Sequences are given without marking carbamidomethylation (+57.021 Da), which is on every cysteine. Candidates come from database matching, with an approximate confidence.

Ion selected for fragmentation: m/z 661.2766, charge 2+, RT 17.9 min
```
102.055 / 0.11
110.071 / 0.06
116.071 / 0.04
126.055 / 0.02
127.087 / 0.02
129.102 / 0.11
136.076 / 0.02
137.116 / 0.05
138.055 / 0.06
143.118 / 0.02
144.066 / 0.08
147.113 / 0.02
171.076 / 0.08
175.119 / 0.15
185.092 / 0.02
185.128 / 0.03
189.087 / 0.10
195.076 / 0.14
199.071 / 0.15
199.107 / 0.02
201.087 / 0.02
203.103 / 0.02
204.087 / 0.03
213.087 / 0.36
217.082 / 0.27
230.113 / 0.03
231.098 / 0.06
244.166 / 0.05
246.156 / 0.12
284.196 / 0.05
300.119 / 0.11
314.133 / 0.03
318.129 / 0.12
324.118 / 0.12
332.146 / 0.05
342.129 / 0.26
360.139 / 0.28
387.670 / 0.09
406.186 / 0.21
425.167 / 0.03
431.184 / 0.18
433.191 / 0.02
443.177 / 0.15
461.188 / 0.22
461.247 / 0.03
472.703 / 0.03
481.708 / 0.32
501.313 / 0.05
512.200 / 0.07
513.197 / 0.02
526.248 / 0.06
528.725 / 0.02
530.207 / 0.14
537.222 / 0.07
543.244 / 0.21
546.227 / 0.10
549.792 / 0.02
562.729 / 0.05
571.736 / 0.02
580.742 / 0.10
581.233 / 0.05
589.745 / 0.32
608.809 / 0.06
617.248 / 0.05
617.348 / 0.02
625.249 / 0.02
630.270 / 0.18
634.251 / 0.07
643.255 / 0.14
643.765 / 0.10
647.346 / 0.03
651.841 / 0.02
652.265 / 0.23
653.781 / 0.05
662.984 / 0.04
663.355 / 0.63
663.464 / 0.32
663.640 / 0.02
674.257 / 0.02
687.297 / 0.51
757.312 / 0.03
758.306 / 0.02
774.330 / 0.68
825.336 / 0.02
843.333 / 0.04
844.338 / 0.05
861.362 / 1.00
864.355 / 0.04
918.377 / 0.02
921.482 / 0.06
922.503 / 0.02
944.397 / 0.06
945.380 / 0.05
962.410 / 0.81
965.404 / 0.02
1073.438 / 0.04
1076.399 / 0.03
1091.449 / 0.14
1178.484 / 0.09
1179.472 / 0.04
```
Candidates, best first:
  (ac)-TSETSSGSHCAR 99%
Chemical formula: C49H80N18O23S; Calculated monoisotopic mass: 1320.5364 Da; Mass error: +1.7 ppm; Protein's organism: Homo sapiens; Measured neutral mass: 1320.539 Da; Residues whose order the peaks leave open: G7-S8
Interpreted peaks: 102.06: imm(E); 110.07: imm(H); 116.07: a1; 144.07: b1; 171.08: TS-H2O internal; 175.12: y1; 189.09: TS internal; 199.07: SE-H2O internal; 203.10: a2; 213.09: b2-H2O; 217.08: SE internal; 231.10: b2; 246.16: y2; 300.12: SET-H2O internal; 318.13: SET internal; 332.15: a3; 342.13: b3-H2O; 360.14: b3; 387.67: y7++; 406.19: y3; 431.18: y8++; 433.19: a4; 443.18: b4-H2O; 461.19: b4; 472.70: y9-H2O++; 481.71: y9++; 530.21: b5-H2O; 537.22: y10-H2O++; 543.24: y4; 546.23: y10++; 580.74: y11-H2O++; 581.23: y11-NH3++; 589.75: y11++; 652.27: p-H2O++; 674.26: b7-H2O; 687.30: y6; 774.33: y7; 844.34: y8-NH3; 861.36: y8; 944.40: y9-H2O; 945.38: y9-NH3; 962.41: y9; 1073.44: y10-H2O; 1076.40: b10; 1091.45: y10; 1178.48: y11

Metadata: Organism(s): Homo sapiens. Sample conditions: material: prostate tissue, FFPE radical prostatectomy; extract: whole cell protein extract, FASP digest; method: super-SILAC spike-in, SAX fractionation, Q Exactive. Fragmentation = HCD.